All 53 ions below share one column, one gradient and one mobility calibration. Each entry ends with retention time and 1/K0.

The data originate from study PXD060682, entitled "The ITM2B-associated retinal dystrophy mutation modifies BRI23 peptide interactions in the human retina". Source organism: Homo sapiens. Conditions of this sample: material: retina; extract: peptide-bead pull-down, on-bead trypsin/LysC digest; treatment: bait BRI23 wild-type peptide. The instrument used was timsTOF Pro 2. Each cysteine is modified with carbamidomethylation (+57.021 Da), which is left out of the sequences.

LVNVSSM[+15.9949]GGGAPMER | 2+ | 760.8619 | 15.2 min | 1.000
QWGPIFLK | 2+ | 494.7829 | 35.5 min | 0.872
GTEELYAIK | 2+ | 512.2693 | 19.9 min | 0.850
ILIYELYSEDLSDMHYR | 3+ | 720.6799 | 40.5 min | 0.988
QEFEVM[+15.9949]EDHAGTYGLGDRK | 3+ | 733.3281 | 23.3 min | 0.964
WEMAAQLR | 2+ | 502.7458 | 24.3 min | 0.848
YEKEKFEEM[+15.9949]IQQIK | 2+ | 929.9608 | 29.8 min | 1.216
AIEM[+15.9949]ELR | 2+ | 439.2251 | 19.9 min | 0.773
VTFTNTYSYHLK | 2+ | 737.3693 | 22.2 min | 1.029
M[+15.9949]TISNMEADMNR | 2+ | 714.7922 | 17.8 min | 0.973
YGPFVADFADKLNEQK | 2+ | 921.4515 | 33.7 min | 1.217
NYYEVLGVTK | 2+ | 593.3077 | 26.7 min | 0.914
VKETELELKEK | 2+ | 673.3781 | 10.5 min | 1.008
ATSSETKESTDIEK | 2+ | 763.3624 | 6.2 min | 1.086
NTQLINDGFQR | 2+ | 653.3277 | 20.2 min | 0.948
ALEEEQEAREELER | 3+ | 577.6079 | 17.9 min | 0.859
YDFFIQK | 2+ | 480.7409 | 29.5 min | 0.809
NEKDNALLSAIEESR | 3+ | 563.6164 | 31.4 min | 0.869
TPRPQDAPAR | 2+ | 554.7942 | 5.8 min | 0.861
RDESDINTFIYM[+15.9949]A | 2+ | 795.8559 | 36.1 min | 1.046
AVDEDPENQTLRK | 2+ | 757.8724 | 9.4 min | 1.008
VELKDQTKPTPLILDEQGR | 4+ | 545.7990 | 22.7 min | 0.869
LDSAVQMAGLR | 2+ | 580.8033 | 23.3 min | 0.890
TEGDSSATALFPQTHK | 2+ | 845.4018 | 19.7 min | 1.094
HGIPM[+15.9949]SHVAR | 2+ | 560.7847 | 5.8 min | 0.891
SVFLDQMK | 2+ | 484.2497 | 23.4 min | 0.827
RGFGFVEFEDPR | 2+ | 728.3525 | 32.0 min | 1.033
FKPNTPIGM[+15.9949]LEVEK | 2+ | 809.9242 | 24.6 min | 1.063
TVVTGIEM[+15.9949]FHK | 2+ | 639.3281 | 26.4 min | 0.978
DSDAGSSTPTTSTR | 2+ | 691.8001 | 5.8 min | 0.929
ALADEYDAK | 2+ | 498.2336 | 11.2 min | 0.817
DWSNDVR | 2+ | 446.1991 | 13.8 min | 0.796
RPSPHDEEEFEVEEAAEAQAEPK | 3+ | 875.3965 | 23.3 min | 1.072
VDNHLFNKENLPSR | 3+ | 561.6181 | 16.9 min | 0.848
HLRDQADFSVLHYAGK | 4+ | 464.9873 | 21.8 min | 0.796
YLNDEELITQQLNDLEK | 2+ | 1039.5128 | 39.7 min | 1.200
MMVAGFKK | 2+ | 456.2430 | 13.8 min | 0.800
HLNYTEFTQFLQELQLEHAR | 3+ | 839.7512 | 42.2 min | 1.060
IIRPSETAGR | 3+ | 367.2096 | 7.9 min | 0.753
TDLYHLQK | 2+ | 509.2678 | 14.2 min | 0.858
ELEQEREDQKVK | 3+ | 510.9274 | 5.9 min | 0.777
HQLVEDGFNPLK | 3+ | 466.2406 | 24.7 min | 0.800
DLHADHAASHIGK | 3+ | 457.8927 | 6.5 min | 0.754
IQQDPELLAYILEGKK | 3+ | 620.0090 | 40.6 min | 0.915
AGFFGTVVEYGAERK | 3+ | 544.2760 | 31.8 min | 0.827
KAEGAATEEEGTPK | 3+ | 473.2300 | 5.3 min | 0.775
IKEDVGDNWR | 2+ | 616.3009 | 13.4 min | 0.931
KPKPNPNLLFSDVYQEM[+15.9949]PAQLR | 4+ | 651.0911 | 37.5 min | 0.900
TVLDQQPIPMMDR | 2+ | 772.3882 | 30.0 min | 1.028
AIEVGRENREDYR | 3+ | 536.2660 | 9.2 min | 0.801
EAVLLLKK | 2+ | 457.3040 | 17.3 min | 0.822
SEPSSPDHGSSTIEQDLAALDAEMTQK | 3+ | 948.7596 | 41.5 min | 1.147
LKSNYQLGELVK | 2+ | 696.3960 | 23.4 min | 1.017